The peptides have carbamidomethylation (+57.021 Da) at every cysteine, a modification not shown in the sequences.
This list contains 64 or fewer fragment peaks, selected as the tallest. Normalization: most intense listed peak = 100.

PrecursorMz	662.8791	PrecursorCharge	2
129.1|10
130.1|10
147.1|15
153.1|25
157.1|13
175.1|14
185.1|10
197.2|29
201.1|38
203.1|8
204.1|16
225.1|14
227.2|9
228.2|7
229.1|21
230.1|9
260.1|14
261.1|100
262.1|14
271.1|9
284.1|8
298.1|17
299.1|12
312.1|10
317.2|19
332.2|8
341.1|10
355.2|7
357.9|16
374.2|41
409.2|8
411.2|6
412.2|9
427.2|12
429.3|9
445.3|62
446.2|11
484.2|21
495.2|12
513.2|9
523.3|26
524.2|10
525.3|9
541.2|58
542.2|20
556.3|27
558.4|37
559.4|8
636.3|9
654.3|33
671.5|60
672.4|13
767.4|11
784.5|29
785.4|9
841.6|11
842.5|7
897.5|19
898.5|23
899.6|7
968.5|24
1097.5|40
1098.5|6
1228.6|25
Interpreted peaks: {"y1+": 147.1, "y2+": 204.1, "y3+": 261.1, "y4+": 374.2, "y5+": 445.3, "y6+": 558.4, "y7+": 671.5, "y8+": 784.5, "y9+": 841.6, "y10+": 898.5, "b2+": 225.1, "b3+": 312.1, "b4+": 427.2, "b5+": 484.2, "b6+": 541.2, "b8+": 767.4, "y1-H2O+": 129.1, "b4-H2O+": 409.2, "b6-H2O+": 523.3, "b7-H2O+": 636.3, "a2+": 197.2, "a3+": 284.1, "a6+": 513.2, "y5+ M+1": 446.2, "b6+ M+1": 542.2, "y6+ M+1": 559.4, "y7+ M+1": 672.4, "y8+ M+1": 785.4, "y9+ M+1": 842.5, "y10+ M+1": 899.6}
Best hit: (-nh3)-QLSDGGLLIAIGGK
Conf.: confident
Modifications: ammonia loss on the N-terminus
Calculated monoisotopic mass: 1323.7398 Da
Precursor error: +2.9 ppm
Bond coverage: 12 of 13

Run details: Species listed for the study: Saccharomyces cerevisiae and Caenorhabditis elegans. Experimental condition: strain: BY4741 pdr5 deletion; material: whole-cell lysate; medium: SC-Ura with 2% galactose; time: 6 h galactose induction. MS instrument: Orbitrap Fusion Lumos. Fragment masses are of low resolution, good to about 0.5 m/z.